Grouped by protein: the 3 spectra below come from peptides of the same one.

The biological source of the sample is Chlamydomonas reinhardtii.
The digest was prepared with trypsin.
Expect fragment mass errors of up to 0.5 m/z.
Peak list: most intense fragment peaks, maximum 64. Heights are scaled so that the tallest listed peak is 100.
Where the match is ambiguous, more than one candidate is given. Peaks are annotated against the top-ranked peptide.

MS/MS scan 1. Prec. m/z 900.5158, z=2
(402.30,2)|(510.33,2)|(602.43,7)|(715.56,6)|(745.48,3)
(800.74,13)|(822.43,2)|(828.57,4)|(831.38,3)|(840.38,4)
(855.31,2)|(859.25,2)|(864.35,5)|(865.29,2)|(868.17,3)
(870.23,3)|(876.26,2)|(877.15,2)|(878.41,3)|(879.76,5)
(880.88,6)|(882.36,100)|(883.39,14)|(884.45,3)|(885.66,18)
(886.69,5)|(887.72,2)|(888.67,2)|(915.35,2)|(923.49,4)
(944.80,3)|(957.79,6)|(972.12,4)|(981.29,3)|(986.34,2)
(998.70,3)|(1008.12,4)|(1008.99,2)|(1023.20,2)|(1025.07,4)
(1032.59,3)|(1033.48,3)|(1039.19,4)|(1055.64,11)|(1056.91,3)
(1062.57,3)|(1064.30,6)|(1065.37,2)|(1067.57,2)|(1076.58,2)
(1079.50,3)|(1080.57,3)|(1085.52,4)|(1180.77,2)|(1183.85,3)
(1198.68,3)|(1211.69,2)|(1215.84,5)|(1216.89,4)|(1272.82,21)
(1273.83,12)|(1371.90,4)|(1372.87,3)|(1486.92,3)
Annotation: 402.30 = y4, 602.43 = y6, 715.56 = y7, 828.57 = y8, 885.66 = y9, 998.70 = y10, 1055.64 = y11, 1215.84 = y12, 1272.82 = y13, 1371.90 = y14, 1486.92 = y15, 800.74 = y16 2+, 745.48 = b7, 1198.68 = b12, 510.33 = b5-H2O, 1067.57 = b11-H2O, 1180.77 = b12-H2O, 886.69 = y9 isotope, 1216.89 = y12 isotope, 1273.83 = y13 isotope, 1372.87 = y14 isotope
Sequences that fit:
  TVLDVGC[+57.0215]GLGLLSLLAAK, confident, 99%

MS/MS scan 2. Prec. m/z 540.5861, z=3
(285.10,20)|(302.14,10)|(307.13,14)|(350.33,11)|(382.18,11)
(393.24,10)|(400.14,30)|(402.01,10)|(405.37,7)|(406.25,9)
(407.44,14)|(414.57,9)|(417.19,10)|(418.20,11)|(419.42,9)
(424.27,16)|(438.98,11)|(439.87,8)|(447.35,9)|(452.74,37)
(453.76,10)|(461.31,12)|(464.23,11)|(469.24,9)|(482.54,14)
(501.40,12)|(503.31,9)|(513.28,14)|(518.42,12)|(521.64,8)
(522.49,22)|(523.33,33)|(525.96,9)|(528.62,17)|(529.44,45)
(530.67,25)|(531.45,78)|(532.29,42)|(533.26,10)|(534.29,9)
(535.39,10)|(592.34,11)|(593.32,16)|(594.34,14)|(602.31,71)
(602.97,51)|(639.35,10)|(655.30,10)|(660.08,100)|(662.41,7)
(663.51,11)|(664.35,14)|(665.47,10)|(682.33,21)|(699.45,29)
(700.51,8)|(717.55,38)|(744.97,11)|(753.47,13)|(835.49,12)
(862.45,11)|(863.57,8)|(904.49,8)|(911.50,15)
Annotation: 418.20 = y3, 531.45 = y4, 699.45 = y6, 414.57 = y7 2+, 518.42 = y9 2+, 660.08 = y12 2+, 717.55 = y13 2+, 302.14 = b2, 417.19 = b3, 461.31 = b8 2+, 405.37 = y7-H2O 2+, 602.31 = y5 or y11 2+, 700.51 = y6 isotope
Sequences that fit:
  WDDPAAHQPALQDR, confident, 99%

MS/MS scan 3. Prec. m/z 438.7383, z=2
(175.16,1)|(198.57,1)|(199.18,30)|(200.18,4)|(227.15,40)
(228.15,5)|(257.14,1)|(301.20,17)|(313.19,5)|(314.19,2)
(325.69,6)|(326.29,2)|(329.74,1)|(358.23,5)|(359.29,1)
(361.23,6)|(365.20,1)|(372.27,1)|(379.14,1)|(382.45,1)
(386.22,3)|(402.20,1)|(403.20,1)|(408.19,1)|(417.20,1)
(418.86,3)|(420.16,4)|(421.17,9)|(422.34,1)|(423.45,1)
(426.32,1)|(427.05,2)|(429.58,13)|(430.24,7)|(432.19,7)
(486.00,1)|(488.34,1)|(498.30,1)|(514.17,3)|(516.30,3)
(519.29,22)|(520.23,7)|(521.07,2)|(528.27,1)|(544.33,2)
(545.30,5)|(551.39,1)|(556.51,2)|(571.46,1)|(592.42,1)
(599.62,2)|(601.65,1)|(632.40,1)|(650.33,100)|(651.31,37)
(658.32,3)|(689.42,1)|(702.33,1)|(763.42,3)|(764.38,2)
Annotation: 361.23 = y2, 432.19 = y3, 519.29 = y4, 650.33 = y5, 325.69 = y5 2+, 763.42 = y6, 227.15 = b2, 358.23 = b3, 516.30 = b5, 199.18 = a2, 429.58 = p-H2O 2+, 359.29 = b3 isotope, 520.23 = y4 isotope, 651.31 = y5 isotope, 764.38 = y6 isotope
Sequences that fit:
  LLMSAWR, confident, 99%

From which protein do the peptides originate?
Methyltransferase domain-containing protein (CHLRE_01g051000v5, A8HNF0).

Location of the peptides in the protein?
WDDPAAHQPALQDR (158-171), LLMSAWR (172-178), TVLDVGCGLGLLSLLAAK (190-207).

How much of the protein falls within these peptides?
39 of 492 amino acid residues (8%).